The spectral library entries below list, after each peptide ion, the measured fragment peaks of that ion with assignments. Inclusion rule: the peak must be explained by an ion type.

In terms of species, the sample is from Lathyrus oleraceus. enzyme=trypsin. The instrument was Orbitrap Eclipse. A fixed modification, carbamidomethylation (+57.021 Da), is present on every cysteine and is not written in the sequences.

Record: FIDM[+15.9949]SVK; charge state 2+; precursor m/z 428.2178
```
84.0805 [3%] "imm. K-NH3"
86.0962 [27%] "imm. L/I"
120.0805 [100%] "imm. F"
129.1019 [3%] "y1-H2O"
130.0858 [4%] "y1-NH3"
147.1127 [6%] "y1"
233.1649 [42%] "a2"
235.0750 [1%] "internal M[+15.9949]S"
246.1813 [4%] "y2"
261.1597 [2%] "b2"
263.0695 [6%] "internal DM[+15.9949]"
315.2024 [1%] "y3-H2O"
332.0913 [7%] "internal DM[+15.9949]S-H2O"
333.2133 [8%] "y3"
350.1018 [4%] "internal DM[+15.9949]S"
416.2508 [6%] "y4-CH4SO"
463.1868 [1%] "internal IDM[+15.9949]S"
480.2489 [9%] "y4"
531.2775 [34%] "y5-CH4SO"
577.2650 [2%] "y5-H2O"
578.2486 [2%] "y5-NH3"
595.2757 [37%] "y5"
644.3614 [16%] "y6-CH4SO"
708.3593 [15%] "y6"
```
Confidence in the match: secure

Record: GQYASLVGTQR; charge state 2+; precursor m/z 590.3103
```
84.0442 [4%] "imm. Q-NH3"
86.0962 [4%] "imm. L/I"
136.0756 [15%] "imm. Y"
158.0924 [4%] "a2"
169.0608 [37%] "b2-NH3"
173.1286 [10%] "internal SL-CO"
175.1192 [12%] "y1"
186.0875 [52%] "b2"
201.1234 [4%] "internal SL"
207.1130 [10%] "internal YA-CO"
235.1086 [7%] "internal YA"
286.1519 [3%] "y2-NH3"
303.1764 [4%] "y2"
304.1298 [10%] "internal YAS-H2O"
322.1408 [6%] "internal YAS"
331.1422 [3%] "b3-H2O"
332.1256 [4%] "b3-NH3"
349.1516 [25%] "b3"
403.1617 [4%] "b4-NH3"
404.2254 [6%] "y3"
420.1885 [4%] "b4"
444.2206 [4%] "y4-NH3"
461.2479 [57%] "y4"
543.2877 [3%] "y5-NH3"
552.7940 [3%] "y10-H2O++"
560.3167 [57%] "y5"
673.4000 [34%] "y6"
742.4207 [5%] "y7-H2O"
760.4321 [100%] "y7"
813.4585 [5%] "y8-H2O"
831.4695 [88%] "y8"
976.5277 [4%] "y9-H2O"
994.5316 [79%] "y9"
```
Confidence in the match: secure